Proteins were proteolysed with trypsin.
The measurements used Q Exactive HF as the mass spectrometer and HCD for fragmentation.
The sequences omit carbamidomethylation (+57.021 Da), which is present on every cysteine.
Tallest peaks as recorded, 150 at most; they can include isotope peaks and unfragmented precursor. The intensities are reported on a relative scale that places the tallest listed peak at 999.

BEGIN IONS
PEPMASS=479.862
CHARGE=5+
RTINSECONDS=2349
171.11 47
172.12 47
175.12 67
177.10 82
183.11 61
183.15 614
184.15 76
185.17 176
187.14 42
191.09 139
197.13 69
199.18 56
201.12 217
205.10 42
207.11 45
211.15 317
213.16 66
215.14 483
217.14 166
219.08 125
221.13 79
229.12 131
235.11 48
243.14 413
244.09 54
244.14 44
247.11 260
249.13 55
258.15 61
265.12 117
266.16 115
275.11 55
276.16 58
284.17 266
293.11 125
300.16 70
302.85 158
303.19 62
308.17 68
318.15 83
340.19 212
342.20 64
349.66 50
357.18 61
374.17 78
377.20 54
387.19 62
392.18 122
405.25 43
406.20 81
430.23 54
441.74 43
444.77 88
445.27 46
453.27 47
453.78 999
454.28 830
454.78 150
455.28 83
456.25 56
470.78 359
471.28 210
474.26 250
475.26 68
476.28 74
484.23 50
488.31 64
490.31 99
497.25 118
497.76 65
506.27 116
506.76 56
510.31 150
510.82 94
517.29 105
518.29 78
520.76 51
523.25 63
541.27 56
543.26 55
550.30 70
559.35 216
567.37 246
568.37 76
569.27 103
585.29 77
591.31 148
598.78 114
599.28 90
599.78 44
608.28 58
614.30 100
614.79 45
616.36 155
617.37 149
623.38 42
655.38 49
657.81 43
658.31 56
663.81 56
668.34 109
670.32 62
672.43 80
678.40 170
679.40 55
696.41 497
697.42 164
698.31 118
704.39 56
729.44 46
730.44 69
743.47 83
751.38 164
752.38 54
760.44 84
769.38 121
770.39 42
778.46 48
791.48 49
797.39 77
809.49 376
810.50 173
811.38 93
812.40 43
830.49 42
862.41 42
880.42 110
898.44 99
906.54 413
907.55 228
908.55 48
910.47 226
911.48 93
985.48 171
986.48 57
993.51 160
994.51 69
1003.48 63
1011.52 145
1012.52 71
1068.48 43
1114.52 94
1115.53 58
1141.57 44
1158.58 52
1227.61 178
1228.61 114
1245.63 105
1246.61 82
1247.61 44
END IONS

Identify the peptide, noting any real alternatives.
{"IEGSSSHLVTFSMLPLEIGLHK": 0.99}

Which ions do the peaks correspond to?
y(8)++	453.78
y(8)++ 13C	454.28
internal-LP-CO	183.15
y(6)	696.41
a(2)	215.14
b(2)	243.14
y(8)	906.54
y(7)	809.49
internal-LP	211.15
y(2)	284.17
y(5)	567.37
y(8) 13C	907.55
b(9)	910.47
internal-VT	201.12
y(6)-NH3++	340.19
b(12)-H2O	1227.61
internal-LV-CO	185.17
y(7) 13C	810.50
y(6)-H2O	678.40
b(10)-H2O	993.51
y(8)+++	302.85
y(8)++ 13C2	454.78
y(9)++	510.31
b(10)	1011.52
internal-SM-CO	191.09
internal-SM	219.08
b(10)-H2O++	497.25
b(7)	698.31
b(10)++	506.27
y(2)-H2O	266.16
b(12)-H2O 13C	1228.61
b(12)	1245.63
b(12)-H2O++	614.30
y(9)++ 13C	510.82
y(8)-H2O++	444.77
y(8)++ 13C3	455.28
b(8)++	406.20
internal-TF-CO	221.13
internal-LP-CO 13C	184.15
y(5) 13C	568.37
b(10) 13C	1012.52
b(3)	300.16
b(10)-H2O 13C	994.51
internal-GLH	308.17
internal-LV	213.16
b(10)-H2O++ 13C	497.76
b(4)	387.19
y(8)+++ 13C	303.19
a(7)	670.32
internal-VT-H2O	183.11
internal-TF	249.13
y(6)-H2O 13C	679.40
b(11)	1158.58
b(7)++	349.66
y(7)-H2O	791.48
internal-FS	235.11
y(8) 13C2	908.55
internal-LPLE	453.27
internal-IG	171.11
y(8)-H2O++ 13C	445.27
internal-FS-CO	207.11
b(2) 13C	244.14
y(7)++	405.25
internal-PLEIGL	623.38

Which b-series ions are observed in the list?
b2, b3, b4, b7, b8, b9, b10, b11 and b12.

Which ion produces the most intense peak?
At m/z 453.78 the ion is y(8)++, which denotes the last 8 residues (PLEIGLHK), charge 2+.

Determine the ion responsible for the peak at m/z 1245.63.
The ion b(12) accounts for m/z 1245.63: the first 12 residues (IEGSSSHLVTFS), charge 1+.